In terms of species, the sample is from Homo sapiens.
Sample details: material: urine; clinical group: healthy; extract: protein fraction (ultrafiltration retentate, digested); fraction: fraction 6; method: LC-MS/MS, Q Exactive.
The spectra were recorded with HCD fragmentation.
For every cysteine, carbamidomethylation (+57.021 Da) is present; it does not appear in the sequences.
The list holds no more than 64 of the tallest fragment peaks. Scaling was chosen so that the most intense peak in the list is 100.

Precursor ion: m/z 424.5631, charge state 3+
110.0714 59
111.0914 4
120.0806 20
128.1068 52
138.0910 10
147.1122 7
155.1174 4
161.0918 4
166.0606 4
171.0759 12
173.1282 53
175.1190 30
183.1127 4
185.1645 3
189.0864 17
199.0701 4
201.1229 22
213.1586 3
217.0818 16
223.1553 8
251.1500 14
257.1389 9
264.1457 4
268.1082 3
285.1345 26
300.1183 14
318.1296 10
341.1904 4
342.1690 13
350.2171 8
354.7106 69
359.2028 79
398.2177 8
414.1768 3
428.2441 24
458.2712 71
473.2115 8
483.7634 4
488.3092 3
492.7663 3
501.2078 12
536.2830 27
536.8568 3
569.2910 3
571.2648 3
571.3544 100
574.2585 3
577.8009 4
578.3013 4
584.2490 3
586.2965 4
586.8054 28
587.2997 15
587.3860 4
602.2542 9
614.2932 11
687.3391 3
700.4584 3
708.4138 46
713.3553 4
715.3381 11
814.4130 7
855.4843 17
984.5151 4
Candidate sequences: {"VTSEFHLVPSR": "99%"}
Modified residues: none | Elemental formula: C57H90N16O17 | Monoisotopic mass: 1270.6670 Da | Intensity explained: 82% | Protein match: Nectin-4 (NECTIN4, Q96NY8) | Organism: Homo sapiens | Observed mass: 1270.667 Da
Peak assignments:
571.35 → y5
359.20 → y3
458.27 → y4
354.71 → y6^2+
110.07 → H immonium
173.13 → a2
708.41 → y6
175.12 → y1
586.81 → y10^2+
536.28 → y9^2+
285.13 → int. FH
428.24 → y7^2+
201.12 → b2
120.08 → F immonium
189.09 → int. TS
855.48 → y7
217.08 → int. SE
251.15 → int. HL
300.12 → int. TSE-H2O
171.08 → int. TS-H2O
501.21 → int. SEFH
318.13 → int. TSE
257.14 → int. FH-CO
350.22 → int. HLV
223.16 → int. HL-CO
398.22 → int. FHL
814.41 → b7
984.52 → y8
578.30 → y10-H2O^2+ 13C
341.19 → y3-H2O
161.09 → int. TS-CO
199.07 → int. SE-H2O
577.80 → y10-H2O^2+
483.76 → y8-H2O^2+
183.11 → b2-H2O
185.16 → int. LV-CO
213.16 → int. LV
414.18 → int. EFH
492.77 → y8^2+